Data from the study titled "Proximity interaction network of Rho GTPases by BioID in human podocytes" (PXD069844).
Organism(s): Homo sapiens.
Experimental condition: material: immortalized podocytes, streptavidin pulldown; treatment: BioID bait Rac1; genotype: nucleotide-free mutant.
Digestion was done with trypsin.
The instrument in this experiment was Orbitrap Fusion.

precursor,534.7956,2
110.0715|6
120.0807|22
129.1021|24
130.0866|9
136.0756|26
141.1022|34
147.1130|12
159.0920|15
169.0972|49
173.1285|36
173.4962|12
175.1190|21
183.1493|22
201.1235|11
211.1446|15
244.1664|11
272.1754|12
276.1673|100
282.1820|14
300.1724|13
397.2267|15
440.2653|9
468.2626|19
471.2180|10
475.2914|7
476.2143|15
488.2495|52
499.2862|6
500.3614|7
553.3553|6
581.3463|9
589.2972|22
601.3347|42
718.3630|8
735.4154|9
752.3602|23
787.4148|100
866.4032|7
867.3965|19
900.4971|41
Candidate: APIWIPDTR
How sure: 0.99
Also possible: none found
Mods: none | Molecular formula: C50H77N13O13 | Theoretical neutral mass: 1067.5764 Da | Cleavages seen: 7 of 8
Explained peaks: 276.1673: y2 | 787.4148: y6 | 488.2495: y4 | 169.0972: b2 | 601.3347: y5 | 900.4971: y7 | 141.1022: a2 | 183.1493: internal PI-28 | 175.1190: y1 | 468.2626: b4 | 159.0920: W immonium | 211.1446: internal PI | 397.2267: internal PIW | 282.1820: b3 | 300.1724: internal IW | 272.1754: internal IW-28 | 471.2180: y4-17 | 440.2653: a4 | 581.3463: b5 | 499.2862: y8(2+) | 553.3553: a5